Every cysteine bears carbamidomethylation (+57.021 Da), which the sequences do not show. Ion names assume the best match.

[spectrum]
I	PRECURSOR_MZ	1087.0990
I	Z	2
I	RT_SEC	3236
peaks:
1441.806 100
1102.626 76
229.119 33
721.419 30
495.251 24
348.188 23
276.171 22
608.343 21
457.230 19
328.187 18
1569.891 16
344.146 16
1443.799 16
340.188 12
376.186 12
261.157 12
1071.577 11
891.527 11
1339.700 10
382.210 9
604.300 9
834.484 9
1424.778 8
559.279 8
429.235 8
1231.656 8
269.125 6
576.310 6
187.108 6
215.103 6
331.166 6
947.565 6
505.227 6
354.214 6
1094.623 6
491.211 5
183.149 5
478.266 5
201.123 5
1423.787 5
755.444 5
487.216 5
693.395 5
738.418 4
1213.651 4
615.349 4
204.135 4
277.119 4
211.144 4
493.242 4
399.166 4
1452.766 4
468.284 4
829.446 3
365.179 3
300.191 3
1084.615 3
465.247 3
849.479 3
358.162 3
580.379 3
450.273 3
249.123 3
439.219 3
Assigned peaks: 204.135 y2 +GK, 261.157 y3 +G, 348.188 y4 +S, 495.251 y5 +F, 608.343 y6 +L, 721.419 y7 +L, 891.527 y9 +GI, 1102.626 y11 +PN, 1231.656 y12 +E, 1441.806 y14 +PL, 1569.891 y15 +K, 229.119 b2 +LD, 328.187 b3 +V, 457.230 b4 +E, 604.300 b5 +F, 829.446 b7 +KP, 1071.577 b9 +LE, 1339.700 b12 +PNG, 1452.766 b13 +I, 187.108 y2-NH3, 331.166 y4-NH3, 1084.615 y11-H2O, 1213.651 y12-H2O, 1423.787 y14-H2O, 1424.778 y14-NH3, 439.219 b4-H2O, 576.310 b10-NH3++, 201.123 a2, 300.191 a3, 429.235 a4, 183.149 PL-CO internal, 211.144 PL internal, 215.103 DV internal, 249.123 EF-CO internal, 269.125 PNG internal, 276.171 FK internal, 277.119 EF internal, 340.188 PLE internal, 344.146 DVE internal, 376.186 VEF internal, 382.210 PNGI internal, 468.284 KPLE internal, 491.211 DVEF internal
ID: LDVEFKPLEPNGILLFSGGK
Probability: 99%
Molecular formula: C102H161N23O29
Monoisotopic mass: 2172.1831 Da
Precursor mass error: +0.2 ppm
Matched intensity: 85%
From protein: Basement membrane-specific heparan sulfate proteoglycan core protein (Hspg2, Q05793)
Position in protein: 3270-3289
Organism: Mus musculus
Neutral mass: 2172.183 Da
Order taken from the database: L1-D2, P10-N11, G19-K20

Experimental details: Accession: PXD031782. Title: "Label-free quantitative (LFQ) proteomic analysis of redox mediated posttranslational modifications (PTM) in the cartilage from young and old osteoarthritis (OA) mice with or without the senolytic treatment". Source species: Mus musculus. Experimental condition: strain: C57BL/6; material: knee joint cartilage; health: osteoarthritis (anterior cruciate ligament transection). Proteins were cut into peptides with trypsin. Acquired on Q Exactive HF.